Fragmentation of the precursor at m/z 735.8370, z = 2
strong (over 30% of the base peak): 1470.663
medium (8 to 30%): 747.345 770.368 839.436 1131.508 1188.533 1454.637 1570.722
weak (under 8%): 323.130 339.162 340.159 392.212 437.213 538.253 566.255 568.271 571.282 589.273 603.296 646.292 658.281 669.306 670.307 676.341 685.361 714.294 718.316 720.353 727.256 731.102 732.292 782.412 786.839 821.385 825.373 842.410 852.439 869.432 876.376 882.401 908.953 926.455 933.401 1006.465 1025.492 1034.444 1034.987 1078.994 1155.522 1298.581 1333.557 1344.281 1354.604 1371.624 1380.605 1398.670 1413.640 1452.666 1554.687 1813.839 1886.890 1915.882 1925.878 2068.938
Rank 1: GPQGPTGETGPMGER
Estimated confidence: 0.99
Mods: none
Organism: Mus musculus
Precursor neutral mass: 1469.659 Da
Peptide ends: one end was not made by the enzyme
Assigned peaks: b4-NH3 = 323.130, b4 = 340.159, b5 = 437.213, b6 = 538.253, y11^2+ = 566.255, y5 = 589.273, y6 = 646.292, y7 = 747.345, b9 = 825.373, y8 = 876.376, b10 = 882.401, y9 = 933.401, y10 = 1034.444, y11 = 1131.508, y12 = 1188.533, y13-H2O = 1298.581, y14 = 1413.640, prec = 1470.663

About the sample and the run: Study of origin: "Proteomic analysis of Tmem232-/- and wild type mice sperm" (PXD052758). Species: Mus musculus. Sperm lysed in 8 M urea with protease inhibitors, sonicated, BCA-quantified, trypsin-digested, TMT-labelled; UPLC coupled to timsTOF Pro; MaxQuant search against UniProt mouse. Experimental condition: material: sperm from caudal epididymis; time: 8 weeks old; multiplexed genotypes: Tmem232 knockout and wild type. The peptides come from proteins digested with trypsin. Run on timsTOF Pro. The software merged each recognised isotope cluster into one peak at charge 1.